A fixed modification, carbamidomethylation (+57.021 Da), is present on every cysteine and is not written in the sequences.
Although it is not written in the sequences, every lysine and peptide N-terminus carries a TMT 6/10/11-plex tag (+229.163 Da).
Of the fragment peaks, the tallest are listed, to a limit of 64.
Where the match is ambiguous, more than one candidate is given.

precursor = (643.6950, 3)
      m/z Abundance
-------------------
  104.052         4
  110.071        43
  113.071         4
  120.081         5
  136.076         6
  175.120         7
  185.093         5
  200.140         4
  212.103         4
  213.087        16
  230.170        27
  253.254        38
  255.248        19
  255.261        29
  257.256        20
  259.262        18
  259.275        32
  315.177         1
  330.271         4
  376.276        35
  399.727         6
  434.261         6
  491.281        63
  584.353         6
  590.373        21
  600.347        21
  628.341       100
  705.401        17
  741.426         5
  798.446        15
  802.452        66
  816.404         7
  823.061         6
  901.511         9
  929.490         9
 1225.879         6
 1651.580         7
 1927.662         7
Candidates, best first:
* GFGHIGMVVPDVDK 0.99
Modified residues: only the fixed ones
Theoretical neutral mass: 1928.0595 Da
Bond coverage: 10 of 13
From protein: Aldoketomutase (MGAL_10B070700, A0A8B6DVH0)
Position in protein: 104-117
Order taken from the database: G1-F2, V12-D13
Labelled peaks:
104.052  imm M
110.071  imm H
120.081  imm F
185.093  int. PD-CO
213.087  int. PD
230.170  intact tag
376.276  y1
399.727  b6^2+
434.261  b2
491.281  b3
590.373  y3
600.347  a4
628.341  b4
705.401  y4
741.426  b5
798.446  b6
802.452  y5
929.490  b7

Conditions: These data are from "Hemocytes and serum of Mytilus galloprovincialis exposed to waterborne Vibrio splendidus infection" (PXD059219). The sample was sourced from Mytilus galloprovincialis. Mediterranean mussels were challenged with waterborne Vibrio splendidus for 24 hours and hemolymph proteomes were compared with unchallenged controls. Hemocytes and serum were analysed separately, each as a TMT 10-plex of 5 control and 5 infected pools, fractionated into 8 high-pH fractions. Hemolymph pools centrifuged into hemocytes and serum; urea/thiourea/CHAPS lysis, acetone precipitation, TCEP/IAA, trypsin digestion; TMT-10plex labelling (5 control, 5 infected), high-pH reversed-phase fractionation into 8 fractions; nanoLC-MS/MS on LTQ-Orbitrap Elite. Sample details: run type: fraction series; material: hemocytes; tmt mix: 5 control and 5 Vibrio splendidus infected pools; fraction: high pH fraction 6. The sample was digested using trypsin. Instrument = LTQ Orbitrap Elite.